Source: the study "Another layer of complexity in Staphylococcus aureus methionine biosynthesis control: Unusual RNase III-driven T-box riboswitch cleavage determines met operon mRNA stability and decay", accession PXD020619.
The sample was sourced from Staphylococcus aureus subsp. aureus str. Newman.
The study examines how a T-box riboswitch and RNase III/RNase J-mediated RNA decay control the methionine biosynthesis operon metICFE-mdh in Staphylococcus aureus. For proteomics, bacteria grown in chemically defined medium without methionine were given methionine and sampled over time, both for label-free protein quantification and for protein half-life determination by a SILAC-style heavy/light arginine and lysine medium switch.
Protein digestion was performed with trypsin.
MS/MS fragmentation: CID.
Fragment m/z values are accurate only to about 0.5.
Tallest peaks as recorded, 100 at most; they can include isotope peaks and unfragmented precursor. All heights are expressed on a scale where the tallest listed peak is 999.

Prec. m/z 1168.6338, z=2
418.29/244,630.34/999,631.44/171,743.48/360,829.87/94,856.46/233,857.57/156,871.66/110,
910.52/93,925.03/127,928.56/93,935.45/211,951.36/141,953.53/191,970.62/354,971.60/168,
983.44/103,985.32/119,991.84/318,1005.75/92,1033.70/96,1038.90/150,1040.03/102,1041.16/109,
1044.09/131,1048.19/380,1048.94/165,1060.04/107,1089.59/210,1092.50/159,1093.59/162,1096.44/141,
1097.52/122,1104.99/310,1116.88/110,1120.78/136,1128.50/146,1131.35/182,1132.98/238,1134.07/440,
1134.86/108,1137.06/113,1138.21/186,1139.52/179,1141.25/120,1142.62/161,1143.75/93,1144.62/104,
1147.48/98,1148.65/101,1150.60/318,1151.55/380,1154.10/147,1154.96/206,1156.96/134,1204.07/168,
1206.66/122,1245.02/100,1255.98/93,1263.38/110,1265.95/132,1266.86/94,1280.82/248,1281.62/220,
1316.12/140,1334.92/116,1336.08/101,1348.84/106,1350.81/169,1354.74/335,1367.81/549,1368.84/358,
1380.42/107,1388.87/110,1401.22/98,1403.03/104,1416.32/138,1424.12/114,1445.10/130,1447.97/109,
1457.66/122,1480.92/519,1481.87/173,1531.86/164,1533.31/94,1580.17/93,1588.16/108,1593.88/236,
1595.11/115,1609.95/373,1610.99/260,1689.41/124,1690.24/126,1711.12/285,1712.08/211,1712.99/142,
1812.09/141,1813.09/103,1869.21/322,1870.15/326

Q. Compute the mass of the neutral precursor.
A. (m/z − 1.00728) × 2 = 2335.253 Da.

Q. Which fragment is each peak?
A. y3 +KDR = 418.29; y5 +PD = 630.34; y6 +L = 743.48; y8 +NL = 970.62; y10 +FY = 1280.82; y11 +S = 1367.81; y12 +L = 1480.92; y13 +E = 1609.95; y14 +T = 1711.12; y15 +T = 1812.09; y16 +G = 1869.21; y17(2+) +L = 991.84; y18(2+) +L = 1048.19; b14 = 1593.88; y8-NH3 = 953.53; y11-NH3 = 1350.81; b12-H2O = 1348.84; y7 or b8 = 856.46; y5 iso1 = 631.44; y8 iso1 = 971.60; y11 iso1 = 1368.84; y12 iso1 = 1481.87; y13 iso1 = 1610.99; y14 iso1 = 1712.08; y15 iso1 = 1813.09; y16 iso1 = 1870.15

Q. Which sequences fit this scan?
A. {"IQLLGTTELSFYNLLPDKDR": "very strong"}